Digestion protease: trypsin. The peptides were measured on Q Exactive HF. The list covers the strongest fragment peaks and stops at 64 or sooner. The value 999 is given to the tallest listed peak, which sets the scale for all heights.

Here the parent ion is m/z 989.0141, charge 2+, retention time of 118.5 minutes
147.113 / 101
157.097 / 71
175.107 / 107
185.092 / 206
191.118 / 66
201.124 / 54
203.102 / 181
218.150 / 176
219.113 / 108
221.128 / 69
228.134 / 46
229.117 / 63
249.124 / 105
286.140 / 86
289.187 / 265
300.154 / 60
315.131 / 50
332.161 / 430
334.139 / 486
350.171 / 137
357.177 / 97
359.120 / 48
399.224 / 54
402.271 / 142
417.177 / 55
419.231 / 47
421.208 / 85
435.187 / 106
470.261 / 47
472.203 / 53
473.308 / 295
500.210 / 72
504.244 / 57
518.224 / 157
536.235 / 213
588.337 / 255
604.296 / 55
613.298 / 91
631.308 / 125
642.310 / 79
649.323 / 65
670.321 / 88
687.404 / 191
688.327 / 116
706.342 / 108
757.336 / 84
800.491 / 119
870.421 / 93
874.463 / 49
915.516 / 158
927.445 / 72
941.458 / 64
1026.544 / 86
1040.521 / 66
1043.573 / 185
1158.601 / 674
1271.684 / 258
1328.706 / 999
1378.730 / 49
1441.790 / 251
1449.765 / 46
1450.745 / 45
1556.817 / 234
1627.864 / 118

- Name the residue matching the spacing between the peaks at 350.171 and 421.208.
  The gap amounts to 71.037; the matching residue is alanine (A) at residue mass 71.037.

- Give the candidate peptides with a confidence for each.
  TTFADLGIDQDIVDALAAK
Posterior probability: 0.99

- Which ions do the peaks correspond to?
  147.113 -> y1; 218.150 -> y2; 289.187 -> y3; 402.271 -> y4; 473.308 -> y5; 588.337 -> y6; 687.404 -> y7; 800.491 -> y8; 915.516 -> y9; 1043.573 -> y10; 1158.601 -> y11; 1271.684 -> y12; 1328.706 -> y13; 1441.790 -> y14; 1556.817 -> y15; 1627.864 -> y16; 203.102 -> b2; 350.171 -> b3; 421.208 -> b4; 536.235 -> b5; 649.323 -> b6; 706.342 -> b7; 201.124 -> y2-NH3; 1026.544 -> y10-NH3; 185.092 -> b2-H2O; 332.161 -> b3-H2O; 518.224 -> b5-H2O; 631.308 -> b6-H2O; 688.327 -> b7-H2O; 175.107 -> a2; 191.118 -> internal-FA-CO; 219.113 -> internal-FA; 221.128 -> internal-TF-CO; 229.117 -> internal-DL; 249.124 -> internal-TF; 286.140 -> internal-DLG; 300.154 -> internal-ADL; 334.139 -> internal-FAD; 357.177 -> internal-IDQ; 359.120 -> internal-DQD; 399.224 -> internal-DLGI; 435.187 -> internal-TFAD; 472.203 -> internal-IDQD

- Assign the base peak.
  Identity of m/z 1328.706: y13 - the last 13 residues (GIDQDIVDALAAK), charge 1+.

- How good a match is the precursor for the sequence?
  m/z (calc) = 989.0124; error = +1.7 ppm.

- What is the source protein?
  RNA helicase (F6W70_05590, A0AAD3X5I7, Microbacterium maritypicum), residues 2 to 20; it is shared, with other genes numbering 3.

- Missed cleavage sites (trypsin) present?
  Count: 0.